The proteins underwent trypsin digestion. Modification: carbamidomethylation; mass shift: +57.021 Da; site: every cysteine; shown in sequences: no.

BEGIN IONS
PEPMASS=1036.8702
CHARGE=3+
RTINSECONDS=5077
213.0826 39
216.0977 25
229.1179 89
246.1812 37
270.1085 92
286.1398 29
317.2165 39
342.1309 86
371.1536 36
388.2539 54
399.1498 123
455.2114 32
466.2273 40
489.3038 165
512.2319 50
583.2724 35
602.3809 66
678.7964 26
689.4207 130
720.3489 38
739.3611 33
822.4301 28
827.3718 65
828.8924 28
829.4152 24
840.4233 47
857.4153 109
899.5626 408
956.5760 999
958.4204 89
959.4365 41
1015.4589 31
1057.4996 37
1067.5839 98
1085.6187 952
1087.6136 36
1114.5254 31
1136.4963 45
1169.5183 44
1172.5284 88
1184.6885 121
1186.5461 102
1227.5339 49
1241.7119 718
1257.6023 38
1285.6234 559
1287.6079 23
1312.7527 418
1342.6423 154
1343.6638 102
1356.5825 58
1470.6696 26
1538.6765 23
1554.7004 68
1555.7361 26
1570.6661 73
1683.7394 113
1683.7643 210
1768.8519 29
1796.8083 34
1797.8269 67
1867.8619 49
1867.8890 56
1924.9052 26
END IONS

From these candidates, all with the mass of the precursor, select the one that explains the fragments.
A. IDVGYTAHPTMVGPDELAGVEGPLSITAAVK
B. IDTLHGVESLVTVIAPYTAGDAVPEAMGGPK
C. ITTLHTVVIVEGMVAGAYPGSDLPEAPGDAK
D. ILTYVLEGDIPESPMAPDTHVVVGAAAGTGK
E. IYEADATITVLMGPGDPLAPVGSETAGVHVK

Answer: A
Matched b and y fragment ions: 21 for A, 1 for B, 0 for C, 0 for D and 1 for E.

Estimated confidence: 99%
Matched peaks: 229.12 [b2] | 246.18 [y2] | 270.11 [internal-GPD] | 286.14 [internal-GVE] | 317.22 [y3] | 342.13 [internal-PDE] | 388.25 [y4] | 399.15 [internal-GPDE] | 455.21 [internal-PDEL] | 489.30 [y5] | 583.27 [internal-PDELAG] | 602.38 [y6] | 689.42 [y7] | 720.35 [b7] | 829.42 [a8] | 857.42 [b8] | 899.56 [y9] | 956.58 [y10] | 1085.62 [y11] | 1184.69 [y12] | 1186.55 [b11] | 1241.71 [y13] | 1285.62 [b12] | 1312.75 [y14] | 1342.64 [b13] | 1683.76 [b16] | 1867.89 [b18] | 1924.91 [b19]